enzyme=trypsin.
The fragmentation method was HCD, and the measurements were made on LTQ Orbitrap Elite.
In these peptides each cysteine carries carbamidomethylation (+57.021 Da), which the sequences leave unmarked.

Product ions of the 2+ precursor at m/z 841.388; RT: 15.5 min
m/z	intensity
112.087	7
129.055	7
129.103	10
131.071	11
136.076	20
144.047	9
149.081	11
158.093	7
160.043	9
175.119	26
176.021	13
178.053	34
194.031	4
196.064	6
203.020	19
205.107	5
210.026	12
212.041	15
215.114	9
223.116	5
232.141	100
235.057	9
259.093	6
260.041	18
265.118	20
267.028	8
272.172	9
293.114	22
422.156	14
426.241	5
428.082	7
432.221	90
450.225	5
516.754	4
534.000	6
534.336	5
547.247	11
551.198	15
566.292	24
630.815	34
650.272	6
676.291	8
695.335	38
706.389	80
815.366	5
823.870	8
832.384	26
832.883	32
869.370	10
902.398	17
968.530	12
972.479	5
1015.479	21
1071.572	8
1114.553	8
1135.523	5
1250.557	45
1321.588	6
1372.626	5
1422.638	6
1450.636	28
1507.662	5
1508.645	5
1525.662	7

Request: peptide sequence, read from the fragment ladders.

The precursor ion at m/z 841.388 carries charge 2+, so its neutral mass is 1680.761 Da.

y ions: C-terminus first, starting mass water plus a proton (19.018):
y1 175.119: +156.101 = R
y2 232.141: +57.022 = G
y4 432.221: +200.080 = a gap that may be A + E (this step gives no order)
y5 547.247: +115.026 = D
y6 676.291: +129.044 = E
y7 832.384: +156.093 = R
Step from the final y ion to the whole peptide (MH+): 849.38 = an unread stretch

b ions read from the N-terminal end; the starting point is a proton (1.007):
b2 293.114: +292.107 = a gap that may be E + Y (this step gives no order)
b3 422.156: +129.042 = E
b4 551.198: +129.042 = E
b5 650.272: +99.074 = V
b ion 1135.523: +485.251 = an unread stretch
b ion 1250.557: +115.034 = D
b ion 1321.588: +71.031 = A
b ion 1450.636: +129.048 = E
b ion 1507.662: +57.026 = G
Last b ion to whole peptide (MH+, less water): 156.10 = R

Joining the ladders at b 650.272 and y 832.384: 200.12 = a gap that may be L/I + S, or T + V (this step gives no order)

Together the steps give [292.107]EEV[200.12]REDAEGR, with each open stretch written as its mass.

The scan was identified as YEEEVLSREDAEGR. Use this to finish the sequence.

292.107: YE, 292.106 by calculation
200.12: LS, 200.116 by calculation
Calculated mass 1680.759 Da; observed 1680.761 Da.

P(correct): 99%
Peak labels: immonium R-NH3 112.09, immonium Y 136.08, y1-NH3 158.09, y1 175.12, y2-NH3 215.11, y2 232.14, internal-EE 259.09, a2 265.12, b2 293.11, b3 422.16, y4 432.22, y9^2+ 516.75, y5 547.25, b4 551.20, y10^2+ 566.29, y11^2+ 630.82, b5 650.27, y6 676.29, y12^2+ 695.34, y7-NH3 815.37, y7 832.38, precursor-NH3^2+ 832.88, y8-NH3 902.40, y9-NH3 1015.48, y10-NH3 1114.55, b9 1135.52, b10 1250.56, b11 1321.59, y12-NH3 1372.63, a12 1422.64, b12 1450.64, b13 1507.66